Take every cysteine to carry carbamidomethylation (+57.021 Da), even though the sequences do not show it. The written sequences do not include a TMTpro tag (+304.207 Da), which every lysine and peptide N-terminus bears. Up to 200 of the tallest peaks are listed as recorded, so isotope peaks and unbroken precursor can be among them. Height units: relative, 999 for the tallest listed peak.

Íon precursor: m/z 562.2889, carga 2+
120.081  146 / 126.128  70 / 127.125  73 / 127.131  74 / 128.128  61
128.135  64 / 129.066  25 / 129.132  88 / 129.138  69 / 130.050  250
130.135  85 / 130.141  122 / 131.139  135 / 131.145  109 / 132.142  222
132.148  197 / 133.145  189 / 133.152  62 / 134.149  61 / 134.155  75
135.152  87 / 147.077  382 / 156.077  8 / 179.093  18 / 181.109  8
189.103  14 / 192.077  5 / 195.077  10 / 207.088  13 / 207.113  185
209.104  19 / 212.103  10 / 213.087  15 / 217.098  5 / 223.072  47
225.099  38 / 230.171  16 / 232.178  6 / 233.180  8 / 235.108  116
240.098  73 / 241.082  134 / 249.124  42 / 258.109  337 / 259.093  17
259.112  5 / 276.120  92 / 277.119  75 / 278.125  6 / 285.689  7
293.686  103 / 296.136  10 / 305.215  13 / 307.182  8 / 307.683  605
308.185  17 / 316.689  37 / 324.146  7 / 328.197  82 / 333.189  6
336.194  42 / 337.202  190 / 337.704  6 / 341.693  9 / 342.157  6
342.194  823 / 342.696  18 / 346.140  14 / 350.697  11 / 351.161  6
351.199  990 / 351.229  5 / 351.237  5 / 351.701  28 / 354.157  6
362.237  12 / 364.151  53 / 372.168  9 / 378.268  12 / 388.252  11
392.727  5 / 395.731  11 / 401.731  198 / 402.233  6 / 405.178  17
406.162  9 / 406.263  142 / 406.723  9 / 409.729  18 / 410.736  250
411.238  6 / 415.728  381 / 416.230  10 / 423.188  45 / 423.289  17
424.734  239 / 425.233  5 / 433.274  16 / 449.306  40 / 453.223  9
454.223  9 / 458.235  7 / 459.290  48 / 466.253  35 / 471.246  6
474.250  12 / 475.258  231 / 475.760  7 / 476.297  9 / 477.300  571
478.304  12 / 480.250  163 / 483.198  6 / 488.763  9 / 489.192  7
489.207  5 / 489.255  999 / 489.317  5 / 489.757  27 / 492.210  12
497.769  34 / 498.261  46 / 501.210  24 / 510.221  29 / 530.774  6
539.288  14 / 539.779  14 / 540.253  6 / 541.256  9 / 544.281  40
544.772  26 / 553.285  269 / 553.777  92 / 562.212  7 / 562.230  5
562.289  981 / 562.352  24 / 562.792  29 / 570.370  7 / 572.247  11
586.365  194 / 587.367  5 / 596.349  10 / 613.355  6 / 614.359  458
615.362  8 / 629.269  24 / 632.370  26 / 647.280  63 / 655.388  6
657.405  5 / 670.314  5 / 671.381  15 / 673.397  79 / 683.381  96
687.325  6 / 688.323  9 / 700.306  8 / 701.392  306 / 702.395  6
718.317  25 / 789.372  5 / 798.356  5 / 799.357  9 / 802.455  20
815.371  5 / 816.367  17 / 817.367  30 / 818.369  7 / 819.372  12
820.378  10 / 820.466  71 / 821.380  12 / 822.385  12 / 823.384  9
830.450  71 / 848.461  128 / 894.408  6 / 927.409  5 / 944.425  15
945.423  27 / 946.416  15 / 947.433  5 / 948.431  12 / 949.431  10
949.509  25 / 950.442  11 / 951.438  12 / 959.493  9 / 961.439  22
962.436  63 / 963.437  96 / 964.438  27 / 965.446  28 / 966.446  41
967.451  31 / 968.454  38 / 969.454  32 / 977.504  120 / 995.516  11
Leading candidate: TAHSFEQ
Match confidence: 99%
Elemental formula: C43[13C]7H75N11[15N]2O16
Precursor error: +0.2 ppm
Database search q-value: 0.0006
Specificity: one end was not made by the enzyme
Peak assignments: 120.08: imm(F), 126.13: tag reporter, 127.13: tag reporter, 127.13: tag reporter, 128.13: tag reporter, 128.14: tag reporter, 129.07: y1-H2O, 129.13: tag reporter, 129.14: tag reporter, 130.14: tag reporter, 130.14: tag reporter, 131.14: tag reporter, 131.15: tag reporter, 132.14: tag reporter, 132.15: tag reporter, 133.15: tag reporter, 133.15: tag reporter, 134.15: tag reporter, 134.16: tag reporter, 135.15: tag reporter, 147.08: y1, 181.11: internal-AH-CO, 207.09: internal-HS-H2O, 207.11: internal-SF-CO, 209.10: internal-AH, 217.10: internal-SF-H2O, 225.10: internal-HS, 235.11: internal-SF, 249.12: internal-FE-CO, 258.11: y2-H2O, 259.09: y2-NH3, 259.11: y2-H2O M+1, 276.12: y2, 277.12: internal-FE, 278.13: internal-AHS-H2O, 296.14: internal-AHS, 305.22: cleaved tag, 324.15: y5++, 342.19: b4-H2O++, 342.70: b4-H2O++ M+1, 346.14: internal-SFE-H2O, 351.20: b4++, 351.70: b4++ M+1, 354.16: internal-HSF-H2O, 364.15: internal-SFE, 372.17: internal-HSF, 378.27: a1, 405.18: y3-H2O, 406.16: y3-NH3, 406.26: b1, 415.73: b5-H2O++, 416.23: b5-H2O++ M+1, 423.19: y3, 424.73: b5++, 425.23: b5++ M+1, 449.31: a2, 459.29: b2-H2O, 477.30: b2, 478.30: b2 M+1, 480.25: b6-H2O++, 489.26: b6++, 489.76: b6++ M+1, 492.21: y4-H2O, 501.21: internal-HSFE, 510.22: y4, 553.29: p-H2O++, 553.78: p-NH3++, 562.29: p++, 562.79: p++ M+1, 586.37: a3, 587.37: a3 M+1, 596.35: b3-H2O, 614.36: b3, 615.36: b3 M+1, 629.27: y5-H2O, 647.28: y5, 673.40: a4, 683.38: b4-H2O, 700.31: y6-H2O, 701.39: b4, 702.40: b4 M+1, 718.32: y6, 820.47: a5, 830.45: b5-H2O, 848.46: b5, 949.51: a6, 959.49: b6-H2O, 977.50: b6

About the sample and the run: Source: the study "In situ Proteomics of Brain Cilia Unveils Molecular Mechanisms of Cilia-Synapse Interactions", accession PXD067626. The sample is from Mus musculus. Experimental condition: extract: streptavidin-enriched biotinylated proteins; fraction: fraction 3. Proteins were proteolysed with trypsin. Tandem mass spectra were obtained by HCD.